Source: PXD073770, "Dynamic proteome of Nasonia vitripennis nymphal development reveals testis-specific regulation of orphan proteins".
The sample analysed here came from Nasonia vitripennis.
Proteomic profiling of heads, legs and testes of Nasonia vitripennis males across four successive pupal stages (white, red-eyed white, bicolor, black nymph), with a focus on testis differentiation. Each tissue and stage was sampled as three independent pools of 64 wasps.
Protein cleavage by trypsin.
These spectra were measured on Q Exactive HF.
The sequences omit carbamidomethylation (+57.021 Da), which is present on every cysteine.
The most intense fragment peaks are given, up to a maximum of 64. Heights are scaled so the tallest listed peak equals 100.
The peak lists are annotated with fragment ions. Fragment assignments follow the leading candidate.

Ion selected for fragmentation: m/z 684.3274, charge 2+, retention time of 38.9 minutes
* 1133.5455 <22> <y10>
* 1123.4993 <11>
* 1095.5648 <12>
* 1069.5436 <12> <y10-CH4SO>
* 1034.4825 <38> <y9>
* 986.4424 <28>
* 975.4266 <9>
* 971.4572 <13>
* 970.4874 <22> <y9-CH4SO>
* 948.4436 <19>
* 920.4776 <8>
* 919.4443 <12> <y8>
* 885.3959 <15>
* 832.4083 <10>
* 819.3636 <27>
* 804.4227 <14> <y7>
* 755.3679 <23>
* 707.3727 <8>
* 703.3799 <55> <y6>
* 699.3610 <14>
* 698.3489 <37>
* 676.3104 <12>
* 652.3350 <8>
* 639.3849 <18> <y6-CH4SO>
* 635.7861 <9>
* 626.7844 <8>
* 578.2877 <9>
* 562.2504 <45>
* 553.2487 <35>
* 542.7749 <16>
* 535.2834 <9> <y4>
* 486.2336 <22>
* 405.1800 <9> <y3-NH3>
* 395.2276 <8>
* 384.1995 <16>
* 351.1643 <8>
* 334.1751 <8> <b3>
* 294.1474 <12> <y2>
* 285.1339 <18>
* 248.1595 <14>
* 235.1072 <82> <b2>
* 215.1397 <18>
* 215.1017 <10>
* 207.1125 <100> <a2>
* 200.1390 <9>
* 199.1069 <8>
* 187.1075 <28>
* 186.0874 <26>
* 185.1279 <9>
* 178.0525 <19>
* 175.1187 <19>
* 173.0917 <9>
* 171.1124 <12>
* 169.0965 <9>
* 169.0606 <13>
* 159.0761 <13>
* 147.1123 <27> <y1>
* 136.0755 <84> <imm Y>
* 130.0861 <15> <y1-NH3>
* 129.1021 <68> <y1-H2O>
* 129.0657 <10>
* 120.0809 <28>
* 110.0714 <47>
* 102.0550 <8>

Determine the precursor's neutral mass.
1366.640 Da = 2 × (m/z − 1.00728).

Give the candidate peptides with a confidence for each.
AYVDDTPALQM(+15.99)K - 99%
Probable co-eluting peptide: VFHTCGCIFTK/2 at m/z 685.33, with y2 248.1595, b3 384.1995, y3 395.2276, y7 885.3959, y8 986.4424, y9 1123.4993